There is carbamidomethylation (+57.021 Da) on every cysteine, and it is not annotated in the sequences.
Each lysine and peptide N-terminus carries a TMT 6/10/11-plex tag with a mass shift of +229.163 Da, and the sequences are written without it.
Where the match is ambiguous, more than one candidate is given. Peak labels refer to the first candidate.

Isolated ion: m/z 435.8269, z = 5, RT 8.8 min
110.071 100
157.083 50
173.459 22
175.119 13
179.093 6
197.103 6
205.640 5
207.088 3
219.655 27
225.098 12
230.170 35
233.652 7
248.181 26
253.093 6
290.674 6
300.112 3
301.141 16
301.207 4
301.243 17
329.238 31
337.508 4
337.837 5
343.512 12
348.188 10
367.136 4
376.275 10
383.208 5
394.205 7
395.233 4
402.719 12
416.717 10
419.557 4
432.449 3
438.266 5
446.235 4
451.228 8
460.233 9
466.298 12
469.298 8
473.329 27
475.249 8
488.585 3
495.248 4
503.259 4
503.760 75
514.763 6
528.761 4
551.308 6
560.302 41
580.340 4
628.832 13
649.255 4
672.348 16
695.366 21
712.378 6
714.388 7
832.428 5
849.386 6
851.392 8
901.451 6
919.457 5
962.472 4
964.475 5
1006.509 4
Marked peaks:
  376.275 y1 +K
  473.329 y2 +P
  395.233 y4²⁺ +CR
  475.249 y5²⁺ +C
  1006.509 y6 +G
  503.760 y6²⁺
  560.302 y7²⁺ +L
  628.832 y8²⁺ +H
  419.557 y8³⁺
  672.348 y9²⁺ +S
  329.238 b1 +V
  466.298 b2 +H
  233.652 b2²⁺
  580.340 b3 +N
  290.674 b3²⁺
  695.366 b4 +D
  348.188 b4²⁺
  832.428 b5 +H
  416.717 b5²⁺
  919.457 b6 +S
  460.233 b6²⁺
  528.761 b7²⁺ +H
  495.248 y6-NH3²⁺
  901.451 b6-H2O
  451.228 b6-H2O²⁺
  301.243 a1
  197.103 internal-HS-CO
  207.088 internal-HS-H2O
  225.098 internal-HS
  253.093 internal-DH
  367.136 internal-HND
  110.071 H immonium
  230.170 cleaved tag
Leading candidate: VHNDHSHLGCCRPK
Estimated probability: 0.99
Modifications: only the fixed ones | Theoretical neutral mass: 2174.0991 Da | Intensity explained: 64% | Backbone bonds with an ion: 12 of 13 | Protein: Spermatogenesis-associated protein 6 (SPATA6, Q9NWH7) | Protein positions: 287-300 | Protein's organism: Homo sapiens | Stretches of unproven order: C11-R12

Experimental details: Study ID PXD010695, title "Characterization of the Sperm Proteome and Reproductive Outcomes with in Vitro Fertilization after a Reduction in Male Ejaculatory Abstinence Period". The origin of the sample is Homo sapiens. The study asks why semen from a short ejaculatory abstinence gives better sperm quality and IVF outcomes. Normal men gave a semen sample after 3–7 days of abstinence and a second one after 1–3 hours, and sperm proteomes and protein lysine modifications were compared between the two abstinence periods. Sample details: material: sperm from semen; clinical group: normal. enzyme=trypsin. Fragmentation: HCD; instrument: Orbitrap Fusion.